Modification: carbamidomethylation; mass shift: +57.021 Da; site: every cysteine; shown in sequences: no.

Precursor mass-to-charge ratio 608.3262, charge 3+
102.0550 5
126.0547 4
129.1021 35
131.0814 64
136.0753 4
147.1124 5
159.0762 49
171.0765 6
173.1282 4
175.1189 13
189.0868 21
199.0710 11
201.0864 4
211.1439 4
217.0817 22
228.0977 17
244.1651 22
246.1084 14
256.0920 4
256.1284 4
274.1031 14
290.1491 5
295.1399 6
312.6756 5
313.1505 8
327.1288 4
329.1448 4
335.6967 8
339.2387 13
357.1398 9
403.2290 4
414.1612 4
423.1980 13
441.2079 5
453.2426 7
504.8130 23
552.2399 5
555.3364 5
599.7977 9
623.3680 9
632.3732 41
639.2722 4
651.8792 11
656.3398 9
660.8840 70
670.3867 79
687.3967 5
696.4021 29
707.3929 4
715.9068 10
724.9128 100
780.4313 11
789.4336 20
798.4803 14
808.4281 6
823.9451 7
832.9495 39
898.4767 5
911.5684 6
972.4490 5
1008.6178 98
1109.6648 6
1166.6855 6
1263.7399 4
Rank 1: SASEGAGPGTPLKPAVVER - high
Mods: none
Elemental formula: C78H131N23O27
Precursor error: -0.9 ppm
Share of listed intensity explained: 83%
From protein: PGC-1 and ERR-induced regulator in muscle protein 1 (PERM1, Q5SV97)
Protein positions: 690-708
Taxon: Homo sapiens
Precursor neutral mass: 1821.957 Da
Order not fixed by the main ion series: S1-A2, P14-V16, V17-E18
Fragment assignments: 102.0550 = imm. E | 131.0814 = a2 | 159.0762 = b2 | 175.1189 = y1 | 189.0868 = internal SE-CO | 199.0710 = internal SE-H2O | 211.1439 = internal PL | 217.0817 = internal SE | 228.0977 = b3-H2O | 246.1084 = b3 | 256.0920 = internal SEG-H2O | 256.1284 = internal PGT | 274.1031 = internal SEG | 313.1505 = internal GPGT | 335.6967 = y6++ | 339.2387 = internal PLK | 357.1398 = b4-H2O | 403.2290 = y3 | 414.1612 = b5-H2O | 504.8130 = y9++ | 555.3364 = y10++ | 623.3680 = y12-H2O++ | 632.3732 = y12++ | 639.2722 = b8-H2O | 651.8792 = y13-H2O++ | 660.8840 = y13++ | 670.3867 = y6 | 687.3967 = y14-H2O++ | 696.4021 = y14++ | 715.9068 = y15-H2O++ | 724.9128 = y15++ | 780.4313 = y16-H2O++ | 789.4336 = y16++ | 798.4803 = y7 | 823.9451 = y17-H2O++ | 832.9495 = y17++ | 911.5684 = y8 | 1008.6178 = y9 | 1109.6648 = y10 | 1166.6855 = y11 | 1263.7399 = y12

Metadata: Species of origin: Homo sapiens. Sample details: material: right atrium biopsy; clinical group: mitral valve regurgitation; fraction: 1. Digested with trypsin. The fragmentation method was HCD, and the measurements were made on Q Exactive.